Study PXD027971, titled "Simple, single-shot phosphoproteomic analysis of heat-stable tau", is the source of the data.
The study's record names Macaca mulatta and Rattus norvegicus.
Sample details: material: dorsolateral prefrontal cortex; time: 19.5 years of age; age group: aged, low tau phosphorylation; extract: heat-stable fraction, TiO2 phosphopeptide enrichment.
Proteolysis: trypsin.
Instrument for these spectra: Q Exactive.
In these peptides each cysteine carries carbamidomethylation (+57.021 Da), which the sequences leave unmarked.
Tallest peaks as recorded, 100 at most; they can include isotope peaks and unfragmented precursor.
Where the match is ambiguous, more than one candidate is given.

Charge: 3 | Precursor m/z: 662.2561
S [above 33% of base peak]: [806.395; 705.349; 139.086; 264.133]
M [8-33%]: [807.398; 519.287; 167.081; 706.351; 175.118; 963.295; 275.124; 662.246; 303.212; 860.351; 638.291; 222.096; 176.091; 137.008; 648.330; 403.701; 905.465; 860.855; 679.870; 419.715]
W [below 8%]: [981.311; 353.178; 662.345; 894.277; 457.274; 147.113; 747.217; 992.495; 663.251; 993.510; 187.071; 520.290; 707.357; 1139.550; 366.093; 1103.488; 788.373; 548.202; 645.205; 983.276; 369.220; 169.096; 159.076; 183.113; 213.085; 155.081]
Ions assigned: 175.118 y1 +R, 303.212 y2 +K, 519.287 y4 +SE, 648.330 y5 +E, 705.349 y6 +G, 353.178 y6(2+), 806.395 y7 +T, 403.701 y7(2+), 905.465 y8 +V, 167.081 b2-H3PO4, 264.133 b3-H3PO4, 662.246 prec(3+), 159.076 int TG, 187.071 int GE, 520.290 y4 iso1, 706.351 y6 iso1, 707.357 y6 iso2, 807.398 y7 iso1
Top hit: S(+79.97)PPCEDFS(+79.97)VTGESEKR (confidence 0.90)
Calculated monoisotopic mass: 1983.7323 Da | Precursor mass error: +7.2 ppm | Matched intensity: 58% | Bond coverage: 7 of 15 | Measured neutral mass: 1983.746 Da